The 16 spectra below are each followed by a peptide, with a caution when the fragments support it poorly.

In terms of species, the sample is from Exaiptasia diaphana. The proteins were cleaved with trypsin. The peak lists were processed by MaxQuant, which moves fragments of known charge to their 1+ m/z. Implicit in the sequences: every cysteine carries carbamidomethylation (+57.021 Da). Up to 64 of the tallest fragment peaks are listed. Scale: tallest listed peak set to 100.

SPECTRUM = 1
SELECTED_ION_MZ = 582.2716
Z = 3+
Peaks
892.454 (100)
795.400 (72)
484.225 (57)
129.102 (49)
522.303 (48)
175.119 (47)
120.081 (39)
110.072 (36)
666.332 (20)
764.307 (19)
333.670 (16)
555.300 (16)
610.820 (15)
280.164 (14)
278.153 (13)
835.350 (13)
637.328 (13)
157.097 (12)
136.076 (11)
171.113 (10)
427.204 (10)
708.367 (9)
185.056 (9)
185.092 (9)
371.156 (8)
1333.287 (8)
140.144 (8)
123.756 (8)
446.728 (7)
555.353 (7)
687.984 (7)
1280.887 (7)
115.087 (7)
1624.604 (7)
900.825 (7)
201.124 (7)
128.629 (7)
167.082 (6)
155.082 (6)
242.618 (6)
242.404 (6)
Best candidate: RSNS(ph)GVTAPSADFSLR - uncertain, 50%; else RS(ph)NSGVTAPSADFSLR - uncertain, 45%
Same sequence; the site is what is uncertain.
Precursor neutral mass: 1743.793 Da
Explained peaks (first sequence): 120.081 is imm. F, 129.102 is internal GV-CO, 157.097 is internal GV, 167.082 is internal PS-H2O, 175.119 is y1, 185.092 is internal PS, 201.124 is internal VT, 242.618 is b5-H3PO4++, 371.156 is internal PSAD, 427.204 is b4-H3PO4, 446.728 is y8++, 484.225 is b5-H3PO4, 522.303 is y4, 610.820 is y12++, 637.328 is y5, 708.367 is y6, 764.307 is b7-H2O, 795.400 is y7, 835.350 is b8-H2O, 892.454 is y8

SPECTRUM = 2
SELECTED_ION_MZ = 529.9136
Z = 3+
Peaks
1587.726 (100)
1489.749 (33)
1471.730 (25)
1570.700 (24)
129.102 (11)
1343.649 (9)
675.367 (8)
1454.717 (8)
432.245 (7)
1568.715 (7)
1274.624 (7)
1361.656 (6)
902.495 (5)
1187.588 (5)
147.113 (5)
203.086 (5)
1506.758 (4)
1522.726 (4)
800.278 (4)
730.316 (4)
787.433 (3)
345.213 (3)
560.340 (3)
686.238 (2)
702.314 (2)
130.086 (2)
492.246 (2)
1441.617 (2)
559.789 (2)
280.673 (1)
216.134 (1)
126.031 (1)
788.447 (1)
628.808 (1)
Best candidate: KSSS(ph)TDNLDKSPTK - favoured, 70%; else KSS(ph)STDNLDKSPTK - outside chance, 30%
Same sequence; the site is what is uncertain.
Precursor neutral mass: 1586.719 Da
Explained peaks (first sequence): 129.102 is y1-H2O, 130.086 is y1-NH3, 147.113 is y1, 216.134 is b2, 280.673 is y5++, 345.213 is y3, 432.245 is y4, 559.789 is y10++, 560.340 is y5, 675.367 is y6, 686.238 is b6, 730.316 is y13++, 788.447 is y7, 800.278 is b7, 902.495 is y8, 1187.588 is y11-H3PO4, 1274.624 is y12-H3PO4, 1343.649 is b13-H3PO4, 1361.656 is y13-H3PO4, 1441.617 is b13, 1587.726 is prec

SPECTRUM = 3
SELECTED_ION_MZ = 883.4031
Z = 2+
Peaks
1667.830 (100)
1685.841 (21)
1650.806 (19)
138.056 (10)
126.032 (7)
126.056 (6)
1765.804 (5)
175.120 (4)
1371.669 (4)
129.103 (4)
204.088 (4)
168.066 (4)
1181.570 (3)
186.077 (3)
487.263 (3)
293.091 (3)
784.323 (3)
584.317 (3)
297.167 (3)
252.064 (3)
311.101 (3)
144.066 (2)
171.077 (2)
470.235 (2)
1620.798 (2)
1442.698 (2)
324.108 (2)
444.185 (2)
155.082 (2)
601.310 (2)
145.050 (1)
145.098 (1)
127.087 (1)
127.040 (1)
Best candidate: RS(ph)APSGPPSYAQPSQR - probable, 90%
Modified residues: phosphorylation on S2
Monoisotopic mass: 1764.7945 Da
Precursor mass error: -1.6 ppm
Precursor neutral mass: 1764.792 Da
Explained peaks: 175.120 is y1, 297.167 is b3-H3PO4, 324.108 is b2, 470.235 is y4-NH3, 487.263 is y4, 1181.570 is b12-H3PO4, 1371.669 is y13, 1442.698 is y14, 1765.804 is prec

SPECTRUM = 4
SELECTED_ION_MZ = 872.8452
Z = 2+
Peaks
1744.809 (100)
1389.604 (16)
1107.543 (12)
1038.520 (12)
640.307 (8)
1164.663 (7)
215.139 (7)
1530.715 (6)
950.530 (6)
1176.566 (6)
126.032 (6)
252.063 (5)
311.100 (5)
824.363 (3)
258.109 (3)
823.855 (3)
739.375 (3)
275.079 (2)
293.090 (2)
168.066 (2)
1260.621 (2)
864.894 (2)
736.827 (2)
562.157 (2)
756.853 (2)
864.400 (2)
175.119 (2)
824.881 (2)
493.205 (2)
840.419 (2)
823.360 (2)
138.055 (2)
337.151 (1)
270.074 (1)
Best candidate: SST(ph)PSS(ph)PTTVSTNYR - favoured, 75%; else S(ph)STPSS(ph)PTTVSTNYR - outside chance, 15%; else SS(ph)TPSS(ph)PTTVSTNYR - outside chance, 5%
Same sequence; the site is what is uncertain.
Precursor neutral mass: 1743.676 Da
Explained peaks (first sequence): 175.119 is y1, 258.109 is b3-H3PO4, 640.307 is y5, 736.827 is y13-H3PO4++, 739.375 is y6, 823.855 is prec-H3PO4++, 824.363 is prec-H3PO4++ M+1, 840.419 is y7, 1038.520 is y9, 1107.543 is y10-H3PO4, 1389.604 is y12

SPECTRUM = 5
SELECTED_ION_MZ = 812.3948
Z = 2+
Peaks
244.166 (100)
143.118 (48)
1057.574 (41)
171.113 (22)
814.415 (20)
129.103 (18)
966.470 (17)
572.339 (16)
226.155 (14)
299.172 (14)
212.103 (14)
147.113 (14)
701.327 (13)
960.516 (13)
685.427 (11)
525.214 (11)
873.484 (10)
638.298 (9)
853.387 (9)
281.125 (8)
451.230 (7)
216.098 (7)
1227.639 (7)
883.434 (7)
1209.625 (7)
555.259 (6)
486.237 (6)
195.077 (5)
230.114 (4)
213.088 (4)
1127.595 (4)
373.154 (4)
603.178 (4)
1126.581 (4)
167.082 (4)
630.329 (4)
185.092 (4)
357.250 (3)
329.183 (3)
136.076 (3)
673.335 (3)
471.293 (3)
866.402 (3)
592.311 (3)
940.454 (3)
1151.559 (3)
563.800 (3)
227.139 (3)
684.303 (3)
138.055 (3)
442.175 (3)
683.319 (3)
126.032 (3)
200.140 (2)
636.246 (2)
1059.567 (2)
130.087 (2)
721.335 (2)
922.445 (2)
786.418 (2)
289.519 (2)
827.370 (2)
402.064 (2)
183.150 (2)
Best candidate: GIQTS(ph)PSGMITNIPK - probable, 95%
Modified residues: phosphorylation on S5
Monoisotopic mass: 1622.7739 Da
Precursor mass error: +0.7 ppm
Precursor neutral mass: 1622.775 Da
Explained peaks: 129.103 is y1-H2O, 130.087 is y1-NH3, 143.118 is a2, 147.113 is y1, 167.082 is internal PS-H2O, 171.113 is b2, 185.092 is internal PS, 212.103 is internal QT-H2O, 216.098 is internal TN, 226.155 is y2-H2O, 227.139 is y2-NH3, 230.114 is internal QT, 244.166 is y2, 299.172 is b3, 329.183 is internal ITN, 357.250 is y3, 373.154 is internal PSGM, 471.293 is y4, 486.237 is internal PSGMI, 563.800 is y11-H3PO4++, 572.339 is y5, 685.427 is y6, 873.484 is y8, 960.516 is y9, 1057.574 is y10, 1227.639 is y12-H3PO4

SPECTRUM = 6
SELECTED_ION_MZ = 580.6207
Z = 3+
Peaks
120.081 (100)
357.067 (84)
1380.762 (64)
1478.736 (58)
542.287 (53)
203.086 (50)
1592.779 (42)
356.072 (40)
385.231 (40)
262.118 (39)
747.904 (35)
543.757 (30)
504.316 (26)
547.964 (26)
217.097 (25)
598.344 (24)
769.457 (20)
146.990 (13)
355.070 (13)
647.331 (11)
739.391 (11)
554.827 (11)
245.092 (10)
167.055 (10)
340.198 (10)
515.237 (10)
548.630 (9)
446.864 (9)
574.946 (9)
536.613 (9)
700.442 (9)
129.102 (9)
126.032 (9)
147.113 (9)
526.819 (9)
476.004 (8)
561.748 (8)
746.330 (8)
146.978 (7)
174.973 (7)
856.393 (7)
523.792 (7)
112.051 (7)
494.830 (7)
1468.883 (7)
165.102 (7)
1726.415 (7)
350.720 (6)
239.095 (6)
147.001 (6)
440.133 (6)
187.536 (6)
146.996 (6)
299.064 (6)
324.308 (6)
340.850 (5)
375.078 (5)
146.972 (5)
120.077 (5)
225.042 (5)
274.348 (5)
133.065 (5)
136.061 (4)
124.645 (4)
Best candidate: FNGQSPNKS(ph)PVTQKK - secure, 99%
Modified residues: phosphorylation on S9
Monoisotopic mass: 1738.8403 Da
Precursor mass error: -0.0 ppm
Precursor neutral mass: 1738.840 Da
Explained peaks: 120.081 is imm. F, 129.102 is y1-H2O, 147.113 is y1, 245.092 is b2-NH3, 262.118 is b2, 340.198 is internal PNK, 350.720 is y6++, 385.231 is y7-H3PO4++, 504.316 is y4, 547.964 is prec-H3PO4+++, 554.827 is y10-H3PO4++, 574.946 is prec-NH3+++, 598.344 is y11-H3PO4++, 647.331 is y11++, 700.442 is y6, 747.904 is y14-H3PO4++, 769.457 is y7-H3PO4, 856.393 is b8-NH3, 1380.762 is y13-H3PO4, 1478.736 is y13, 1592.779 is y14

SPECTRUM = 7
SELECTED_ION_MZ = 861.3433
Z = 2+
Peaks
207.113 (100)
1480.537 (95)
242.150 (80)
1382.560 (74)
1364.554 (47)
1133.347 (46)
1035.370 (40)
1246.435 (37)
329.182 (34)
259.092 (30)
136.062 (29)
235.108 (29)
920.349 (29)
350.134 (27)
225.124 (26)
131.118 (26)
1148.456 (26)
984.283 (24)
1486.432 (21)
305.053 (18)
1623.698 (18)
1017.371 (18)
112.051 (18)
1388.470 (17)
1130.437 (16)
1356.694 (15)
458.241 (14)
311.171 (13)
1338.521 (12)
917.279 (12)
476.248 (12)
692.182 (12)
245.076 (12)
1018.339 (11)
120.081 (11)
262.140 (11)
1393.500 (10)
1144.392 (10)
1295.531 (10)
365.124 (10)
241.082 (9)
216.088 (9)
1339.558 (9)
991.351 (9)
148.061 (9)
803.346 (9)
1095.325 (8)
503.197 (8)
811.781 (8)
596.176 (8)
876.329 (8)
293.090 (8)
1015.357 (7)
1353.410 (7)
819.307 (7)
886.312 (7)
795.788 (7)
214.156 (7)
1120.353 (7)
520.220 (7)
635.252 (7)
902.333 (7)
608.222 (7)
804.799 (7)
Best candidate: IQSFLDTS(ph)DDEEDK - secure, 98%
Modified residues: phosphorylation on S8
Monoisotopic mass: 1720.6717 Da
Precursor mass error: +0.2 ppm
Precursor neutral mass: 1720.672 Da
Explained peaks: 120.081 is imm. F, 207.113 is internal SF-CO, 214.156 is a2, 225.124 is b2-NH3, 235.108 is internal SF, 241.082 is internal EE-H2O, 242.150 is b2, 245.076 is internal DE, 259.092 is internal EE, 262.140 is y2, 311.171 is b3-H2O, 329.182 is b3, 458.241 is b4-H2O, 476.248 is b4, 503.197 is y4-NH3, 520.220 is y4, 635.252 is y5, 795.788 is y13-H2O++, 804.799 is y13++, 819.307 is y7-H3PO4, 917.279 is y7, 920.349 is y8-H3PO4, 1035.370 is y9-H3PO4, 1133.347 is y9, 1148.456 is y10-H3PO4, 1246.435 is y10, 1295.531 is y11-H3PO4, 1382.560 is y12-H3PO4, 1393.500 is y11, 1480.537 is y12

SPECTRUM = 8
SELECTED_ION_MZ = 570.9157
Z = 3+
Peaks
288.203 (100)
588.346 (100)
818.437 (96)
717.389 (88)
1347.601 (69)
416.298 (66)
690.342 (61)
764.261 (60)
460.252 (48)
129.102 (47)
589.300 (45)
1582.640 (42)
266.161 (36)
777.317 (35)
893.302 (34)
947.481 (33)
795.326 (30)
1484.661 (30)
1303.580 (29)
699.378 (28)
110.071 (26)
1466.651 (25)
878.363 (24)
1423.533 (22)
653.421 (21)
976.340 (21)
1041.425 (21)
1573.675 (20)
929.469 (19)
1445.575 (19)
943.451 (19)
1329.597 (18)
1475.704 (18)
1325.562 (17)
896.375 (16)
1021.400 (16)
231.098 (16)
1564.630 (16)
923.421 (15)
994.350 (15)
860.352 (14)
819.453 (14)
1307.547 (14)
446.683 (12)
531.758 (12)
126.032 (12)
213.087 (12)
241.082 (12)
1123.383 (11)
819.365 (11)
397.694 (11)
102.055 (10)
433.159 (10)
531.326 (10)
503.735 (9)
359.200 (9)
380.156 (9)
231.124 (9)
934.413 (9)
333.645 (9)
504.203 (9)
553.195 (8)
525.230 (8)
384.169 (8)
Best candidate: HKTS(ph)DDETEGDLRK - favoured, 75%; else HKT(ph)SDDETEGDLRK - outside chance, 25%
Same sequence; the site is what is uncertain.
Precursor neutral mass: 1709.725 Da
Explained peaks (first sequence): 102.055 is imm. E, 110.071 is imm. H, 129.102 is y1-H2O, 213.087 is internal ET-H2O, 231.098 is internal ET, 266.161 is b2, 333.645 is b6-H3PO4++, 359.200 is y6++, 416.298 is y3, 525.230 is y13+++, 531.326 is y4, 531.758 is y9++, 553.195 is b9-H2O++, 588.346 is y5, 699.378 is y6-H2O, 717.389 is y6, 764.261 is b6, 795.326 is b7-H3PO4, 818.437 is y7, 893.302 is b7, 896.375 is b8-H3PO4, 929.469 is y8-H2O, 947.481 is y8, 976.340 is b8-H2O, 994.350 is b8, 1347.601 is y12-H3PO4, 1445.575 is y12, 1466.651 is b13-H3PO4, 1475.704 is y13-H3PO4, 1564.630 is b13, 1573.675 is y13

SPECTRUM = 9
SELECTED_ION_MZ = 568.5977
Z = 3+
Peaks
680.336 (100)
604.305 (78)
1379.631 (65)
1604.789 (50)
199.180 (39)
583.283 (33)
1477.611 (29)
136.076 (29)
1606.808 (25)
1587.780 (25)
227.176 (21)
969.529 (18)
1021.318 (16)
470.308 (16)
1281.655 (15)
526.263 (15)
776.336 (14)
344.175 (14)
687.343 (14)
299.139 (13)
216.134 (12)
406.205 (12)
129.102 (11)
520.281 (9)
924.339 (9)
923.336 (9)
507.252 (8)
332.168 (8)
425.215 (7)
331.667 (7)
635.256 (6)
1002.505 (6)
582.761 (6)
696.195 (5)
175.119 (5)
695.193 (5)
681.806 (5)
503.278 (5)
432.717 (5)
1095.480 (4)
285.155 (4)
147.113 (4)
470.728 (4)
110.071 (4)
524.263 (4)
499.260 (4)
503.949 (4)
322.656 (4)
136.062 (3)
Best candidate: LLSKS(ph)PNVT(ph)PTSSGR - probable, 90%; else LLS(ph)KSPNVT(ph)PTSSGR - outside chance, 5%
Same sequence; the site is what is uncertain.
Modified residues: phosphorylation on S5 and phosphorylation on T9
Monoisotopic mass: 1702.7692 Da
Precursor mass error: +1.2 ppm
Precursor neutral mass: 1702.771 Da
Explained peaks (first sequence): 175.119 is y1, 199.180 is a2, 227.176 is b2, 344.175 is y7-H3PO4++, 406.205 is y4, 499.260 is y10-H3PO4++, 507.252 is y5, 582.761 is y11-H3PO4++, 604.305 is y6, 687.343 is y7-H3PO4, 1002.505 is b9-H3PO4, 1095.480 is y10, 1379.631 is y13-H3PO4, 1477.611 is y13

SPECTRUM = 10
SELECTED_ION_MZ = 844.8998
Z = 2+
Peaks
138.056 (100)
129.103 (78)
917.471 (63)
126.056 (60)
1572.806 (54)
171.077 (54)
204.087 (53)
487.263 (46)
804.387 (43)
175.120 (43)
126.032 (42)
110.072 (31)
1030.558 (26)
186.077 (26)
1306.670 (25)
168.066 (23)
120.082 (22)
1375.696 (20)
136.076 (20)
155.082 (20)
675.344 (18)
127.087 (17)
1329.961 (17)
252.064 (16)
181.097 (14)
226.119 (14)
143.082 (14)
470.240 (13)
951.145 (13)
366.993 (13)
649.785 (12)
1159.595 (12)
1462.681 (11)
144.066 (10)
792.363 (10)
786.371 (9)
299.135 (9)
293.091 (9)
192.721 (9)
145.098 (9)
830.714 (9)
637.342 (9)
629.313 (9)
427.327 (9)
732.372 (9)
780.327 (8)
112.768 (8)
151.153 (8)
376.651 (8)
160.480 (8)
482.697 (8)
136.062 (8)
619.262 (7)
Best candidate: KSS(ph)FELLESTPGASR - probable, 85%; else KS(ph)SFELLESTPGASR - outside chance, 10%
Same sequence; the site is what is uncertain.
Modified residues: phosphorylation on S3
Monoisotopic mass: 1687.7818 Da
Precursor mass error: +1.9 ppm
Precursor neutral mass: 1687.785 Da
Explained peaks (first sequence): 120.082 is imm. F, 175.120 is y1, 226.119 is internal PGA, 470.240 is y5-NH3, 487.263 is y5, 675.344 is y7, 786.371 is y8-H2O, 804.387 is y8, 917.471 is y9, 1030.558 is y10, 1159.595 is y11, 1306.670 is y12, 1375.696 is y13-H3PO4

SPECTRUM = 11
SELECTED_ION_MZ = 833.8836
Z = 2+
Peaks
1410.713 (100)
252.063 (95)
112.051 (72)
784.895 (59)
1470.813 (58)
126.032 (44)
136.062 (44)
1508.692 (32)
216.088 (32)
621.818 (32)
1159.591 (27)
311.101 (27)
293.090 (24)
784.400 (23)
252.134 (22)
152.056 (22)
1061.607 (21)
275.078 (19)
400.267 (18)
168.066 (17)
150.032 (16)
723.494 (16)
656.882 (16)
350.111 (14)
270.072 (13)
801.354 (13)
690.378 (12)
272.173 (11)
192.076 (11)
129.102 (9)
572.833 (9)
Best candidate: SAPAT(ph)PDGS(ph)PIIKPR - favoured, 70%; else S(ph)APATPDGS(ph)PIIKPR - outside chance, 20%
Same sequence; the site is what is uncertain.
Precursor neutral mass: 1665.753 Da
Explained peaks (first sequence): 272.173 is y2, 350.111 is internal PAT(ph), 400.267 is y3, 621.818 is y11-H3PO4++, 723.494 is y6, 784.895 is prec-H3PO4++, 1061.607 is y10-H3PO4, 1159.591 is y10, 1410.713 is y13-H3PO4, 1508.692 is y13

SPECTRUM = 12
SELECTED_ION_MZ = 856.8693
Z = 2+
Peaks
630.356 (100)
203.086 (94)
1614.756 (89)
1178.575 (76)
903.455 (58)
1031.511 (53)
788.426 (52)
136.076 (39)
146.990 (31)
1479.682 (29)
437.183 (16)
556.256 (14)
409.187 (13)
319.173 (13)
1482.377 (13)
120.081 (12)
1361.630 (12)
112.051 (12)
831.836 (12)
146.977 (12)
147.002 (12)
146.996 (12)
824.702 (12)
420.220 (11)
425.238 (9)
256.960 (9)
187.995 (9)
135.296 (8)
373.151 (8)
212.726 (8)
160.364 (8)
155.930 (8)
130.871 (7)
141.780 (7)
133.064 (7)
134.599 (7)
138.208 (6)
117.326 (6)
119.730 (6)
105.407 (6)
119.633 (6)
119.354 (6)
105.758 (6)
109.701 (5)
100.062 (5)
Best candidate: YS(ph)GFFQDGTPLTGSR - secure, 99%
Modified residues: phosphorylation on S2
Monoisotopic mass: 1711.7243 Da
Precursor mass error: -0.2 ppm
Precursor neutral mass: 1711.724 Da
Explained peaks: 120.081 is imm. F, 136.076 is imm. Y, 319.173 is y3, 420.220 is y4, 437.183 is b4-H3PO4, 630.356 is y6, 788.426 is y8, 903.455 is y9, 1031.511 is y10, 1178.575 is y11

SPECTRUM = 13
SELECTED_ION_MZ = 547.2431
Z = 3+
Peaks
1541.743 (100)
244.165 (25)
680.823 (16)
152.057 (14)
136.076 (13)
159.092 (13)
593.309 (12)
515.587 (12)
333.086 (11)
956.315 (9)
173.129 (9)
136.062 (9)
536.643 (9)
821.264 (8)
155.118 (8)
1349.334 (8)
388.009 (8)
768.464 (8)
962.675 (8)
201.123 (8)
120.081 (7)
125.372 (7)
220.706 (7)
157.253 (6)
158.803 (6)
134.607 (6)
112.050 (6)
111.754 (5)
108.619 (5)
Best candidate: SLS(ph)LDHAQDYWPK - favoured, 80%; else S(ph)LSLDHAQDYWPK - outside chance, 10%
Same sequence; the site is what is uncertain.
Precursor neutral mass: 1638.707 Da
Explained peaks (first sequence): 136.076 is imm. Y, 159.092 is imm. W, 173.129 is a2, 201.123 is b2, 244.165 is y2, 593.309 is y4

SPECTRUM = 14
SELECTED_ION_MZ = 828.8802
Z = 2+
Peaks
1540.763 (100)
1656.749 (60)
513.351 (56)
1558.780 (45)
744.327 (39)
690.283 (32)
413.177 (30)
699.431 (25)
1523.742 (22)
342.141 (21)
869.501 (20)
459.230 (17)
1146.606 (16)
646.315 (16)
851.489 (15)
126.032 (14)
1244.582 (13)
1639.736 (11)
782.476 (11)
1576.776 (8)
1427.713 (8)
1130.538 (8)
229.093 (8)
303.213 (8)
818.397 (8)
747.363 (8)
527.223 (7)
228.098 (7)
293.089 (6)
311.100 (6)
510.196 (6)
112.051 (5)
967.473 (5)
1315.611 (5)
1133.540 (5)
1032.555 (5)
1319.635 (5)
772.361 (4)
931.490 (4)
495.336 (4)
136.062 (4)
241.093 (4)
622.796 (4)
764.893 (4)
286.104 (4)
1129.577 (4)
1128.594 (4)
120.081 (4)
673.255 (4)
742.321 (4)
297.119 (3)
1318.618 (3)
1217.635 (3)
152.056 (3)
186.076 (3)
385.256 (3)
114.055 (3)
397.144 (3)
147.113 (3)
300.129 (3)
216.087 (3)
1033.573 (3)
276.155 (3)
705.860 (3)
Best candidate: (ac)-ANNANYST(ph)WPIRK - probable, 90%; else (ac)-ANNANYS(ph)TWPIRK - outside chance, 10%
Same sequence; the site is what is uncertain.
Modified residues: acetylation on the N-terminus and phosphorylation on T8
Monoisotopic mass: 1655.7457 Da
Precursor mass error: +0.1 ppm
Precursor neutral mass: 1655.746 Da
Explained peaks (first sequence): 114.055 is b1, 147.113 is y1, 228.098 is b2, 300.129 is internal NNA, 303.213 is y2, 342.141 is b3, 413.177 is b4, 495.336 is y4-H2O, 510.196 is b5-NH3, 513.351 is y4, 527.223 is b5, 622.796 is y9++, 673.255 is b6-NH3, 690.283 is b6, 699.431 is y5, 772.361 is y12++, 869.501 is y7-H3PO4, 967.473 is y7, 1032.555 is y8-H3PO4, 1130.538 is y8, 1146.606 is y9-H3PO4, 1217.635 is y10-H3PO4, 1244.582 is y9, 1315.611 is y10, 1656.749 is prec

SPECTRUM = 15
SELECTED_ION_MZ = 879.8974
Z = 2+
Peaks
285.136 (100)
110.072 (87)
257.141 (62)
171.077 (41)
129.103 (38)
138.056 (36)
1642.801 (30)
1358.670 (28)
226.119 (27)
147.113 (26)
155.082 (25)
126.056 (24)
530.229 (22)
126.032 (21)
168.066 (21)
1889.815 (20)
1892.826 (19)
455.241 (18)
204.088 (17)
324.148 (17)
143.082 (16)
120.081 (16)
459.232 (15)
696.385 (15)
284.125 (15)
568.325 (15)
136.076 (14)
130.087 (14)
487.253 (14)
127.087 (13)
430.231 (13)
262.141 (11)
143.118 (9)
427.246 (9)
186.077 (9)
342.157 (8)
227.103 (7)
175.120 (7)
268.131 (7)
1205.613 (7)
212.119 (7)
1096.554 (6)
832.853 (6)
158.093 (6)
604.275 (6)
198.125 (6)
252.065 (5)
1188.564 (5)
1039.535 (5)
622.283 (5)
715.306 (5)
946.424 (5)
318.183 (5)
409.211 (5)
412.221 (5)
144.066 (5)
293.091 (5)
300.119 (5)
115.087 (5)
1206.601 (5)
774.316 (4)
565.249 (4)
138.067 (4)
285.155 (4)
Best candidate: HFGLLQSQQGSS(ph)FDK - uncertain, 55%; else HFGLLQSQQGS(ph)SFDK - uncertain, 45%
Same sequence; the site is what is uncertain.
Precursor neutral mass: 1757.780 Da
Explained peaks (first sequence): 110.072 is imm. H, 120.081 is imm. F, 129.103 is y1-H2O, 130.087 is y1-NH3, 147.113 is y1, 257.141 is a2, 262.141 is y2, 285.136 is b2, 318.183 is internal FGL, 324.148 is b3-H2O, 342.157 is b3, 409.211 is y3, 427.246 is a4, 455.241 is b4, 568.325 is b5, 622.283 is y6-H3PO4, 696.385 is b6, 1039.535 is b9, 1096.554 is b10

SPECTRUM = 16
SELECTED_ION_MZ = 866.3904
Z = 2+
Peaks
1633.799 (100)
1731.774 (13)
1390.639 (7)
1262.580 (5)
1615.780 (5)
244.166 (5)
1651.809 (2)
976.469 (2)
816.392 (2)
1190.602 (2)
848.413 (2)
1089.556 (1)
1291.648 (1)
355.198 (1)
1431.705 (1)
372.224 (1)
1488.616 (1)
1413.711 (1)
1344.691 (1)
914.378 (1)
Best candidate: YGS(ph)REQLPAYDQPK - probable, 90%
Modified residues: phosphorylation on S3
Monoisotopic mass: 1730.7665 Da
Precursor mass error: -0.2 ppm
Precursor neutral mass: 1730.766 Da
Explained peaks: 244.166 is y2, 355.198 is y3-NH3, 372.224 is y3, 914.378 is b7, 1262.580 is b11-H3PO4, 1344.691 is y11, 1390.639 is b12-H3PO4, 1413.711 is y12-H3PO4, 1488.616 is b12, 1731.774 is prec